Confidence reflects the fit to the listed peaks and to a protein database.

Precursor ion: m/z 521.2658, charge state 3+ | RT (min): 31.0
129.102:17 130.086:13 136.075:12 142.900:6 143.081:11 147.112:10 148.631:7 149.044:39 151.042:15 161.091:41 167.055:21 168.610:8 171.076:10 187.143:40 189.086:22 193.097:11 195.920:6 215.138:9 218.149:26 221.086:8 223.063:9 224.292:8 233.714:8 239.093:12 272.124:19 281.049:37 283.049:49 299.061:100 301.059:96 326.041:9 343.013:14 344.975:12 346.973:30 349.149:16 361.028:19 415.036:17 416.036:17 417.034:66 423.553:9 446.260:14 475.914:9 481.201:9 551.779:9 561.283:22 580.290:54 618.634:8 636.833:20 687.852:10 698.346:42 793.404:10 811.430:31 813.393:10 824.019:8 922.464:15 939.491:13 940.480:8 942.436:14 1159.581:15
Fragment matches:
ion	m/z
y1	147.11
y2	218.15
y4	446.26
y5	561.28
y6	698.35
y7	811.43
y8	939.49
y9(2+)	551.78
y10	1159.58
y10(2+)	580.29
y11(2+)	636.83
b2	189.09
y1-18	129.10
y1-17	130.09
y8-17	922.46
b2-18	171.08
b3-18	272.12
a2	161.09
int GYQ	349.15
int HDVE	481.20
Imm-Y	136.08
Candidates:
  TSTLGYQIHDVEAK [99%]
Elemental formula: C68H108N18O24
Cleavages seen: 11 of 13
Observed mass: 1560.776 Da
Cleavage: one end was not made by the enzyme

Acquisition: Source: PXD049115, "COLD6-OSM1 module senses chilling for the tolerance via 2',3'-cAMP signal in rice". The biological source of the sample is Oryza sativa. Conditions of this sample: material: seedling; genotype: COLD6ind-GFP transgenic; treatment: chilling 4 °C; time: 1 h chilling, three-leaf stage; extract: anti-GFP co-immunoprecipitation. The digest was prepared with trypsin. MS2 spectra: HCD, acquired on Orbitrap Fusion Lumos.